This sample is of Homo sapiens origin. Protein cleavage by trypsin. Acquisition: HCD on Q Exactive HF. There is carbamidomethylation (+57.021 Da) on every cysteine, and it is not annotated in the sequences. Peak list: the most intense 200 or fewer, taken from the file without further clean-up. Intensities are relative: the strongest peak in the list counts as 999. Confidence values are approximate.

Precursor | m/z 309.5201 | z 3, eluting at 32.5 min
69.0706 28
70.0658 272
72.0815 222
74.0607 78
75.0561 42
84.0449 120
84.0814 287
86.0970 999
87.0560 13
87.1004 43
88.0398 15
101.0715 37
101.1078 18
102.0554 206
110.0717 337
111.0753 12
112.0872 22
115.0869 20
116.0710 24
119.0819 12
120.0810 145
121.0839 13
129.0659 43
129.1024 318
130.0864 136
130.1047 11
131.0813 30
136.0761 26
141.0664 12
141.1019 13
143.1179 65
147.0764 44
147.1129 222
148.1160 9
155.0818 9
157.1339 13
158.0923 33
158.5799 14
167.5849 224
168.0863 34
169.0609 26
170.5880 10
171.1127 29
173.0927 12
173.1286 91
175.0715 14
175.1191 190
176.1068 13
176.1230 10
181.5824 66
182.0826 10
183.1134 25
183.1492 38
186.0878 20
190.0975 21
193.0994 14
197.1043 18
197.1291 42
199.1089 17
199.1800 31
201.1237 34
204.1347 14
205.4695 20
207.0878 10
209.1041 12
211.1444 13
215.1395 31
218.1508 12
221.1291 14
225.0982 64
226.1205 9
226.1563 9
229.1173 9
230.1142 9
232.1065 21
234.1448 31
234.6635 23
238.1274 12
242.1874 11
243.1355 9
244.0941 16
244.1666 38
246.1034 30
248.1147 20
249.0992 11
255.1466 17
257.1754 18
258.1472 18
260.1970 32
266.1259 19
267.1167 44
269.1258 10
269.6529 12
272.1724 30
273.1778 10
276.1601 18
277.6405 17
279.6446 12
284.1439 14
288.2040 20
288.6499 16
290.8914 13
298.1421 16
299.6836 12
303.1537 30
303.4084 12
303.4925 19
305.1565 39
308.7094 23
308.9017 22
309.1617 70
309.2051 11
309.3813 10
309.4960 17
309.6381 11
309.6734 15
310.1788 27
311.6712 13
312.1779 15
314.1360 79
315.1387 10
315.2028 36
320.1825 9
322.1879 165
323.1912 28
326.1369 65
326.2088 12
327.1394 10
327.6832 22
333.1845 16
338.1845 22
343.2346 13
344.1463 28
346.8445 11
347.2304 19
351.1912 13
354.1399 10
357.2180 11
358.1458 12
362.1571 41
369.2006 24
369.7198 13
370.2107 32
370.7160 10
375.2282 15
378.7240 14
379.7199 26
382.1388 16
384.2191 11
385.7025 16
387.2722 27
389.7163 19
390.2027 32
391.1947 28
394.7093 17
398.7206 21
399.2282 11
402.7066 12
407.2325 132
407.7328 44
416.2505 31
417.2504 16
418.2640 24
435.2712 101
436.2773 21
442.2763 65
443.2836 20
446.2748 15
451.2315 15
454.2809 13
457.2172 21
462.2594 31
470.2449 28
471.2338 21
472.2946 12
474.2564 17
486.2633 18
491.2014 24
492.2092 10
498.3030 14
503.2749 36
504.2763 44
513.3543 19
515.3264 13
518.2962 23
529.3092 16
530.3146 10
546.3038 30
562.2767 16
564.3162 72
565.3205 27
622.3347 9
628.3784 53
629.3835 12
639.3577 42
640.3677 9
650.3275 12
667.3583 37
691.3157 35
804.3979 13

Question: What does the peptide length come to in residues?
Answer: It contains 8 residues.

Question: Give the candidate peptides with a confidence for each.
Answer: LGQDRPIK, confident, 98%

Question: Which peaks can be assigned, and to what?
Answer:
147.1129 y1
74.0607 y1^2
260.1970 y2
513.3543 y4
628.3784 y5
378.7240 y6^2
407.2325 y7^2
171.1127 b2
667.3583 b6
129.1024 y1-18
130.0864 y1-17
242.1874 y2-18
369.7198 y6-18^2
370.2107 y6-17^2
398.7206 y7-17^2
650.3275 b6-17
143.1179 a2
639.3577 a6
457.2172 internal GQDR
70.0658 immonium P
84.0449 immonium Q-17
84.0814 immonium K-17
86.0970 immonium L/I
88.0398 immonium D
101.0715 immonium Q
101.1078 immonium K
112.0872 immonium R-17
87.1004 immonium L/I iso1
130.1047 y1-18 iso1
148.1160 y1 iso1
370.7160 y6-17^2 iso1
407.7328 y7^2 iso1
629.3835 y5 iso1

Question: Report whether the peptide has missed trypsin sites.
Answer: Missed sites: 0.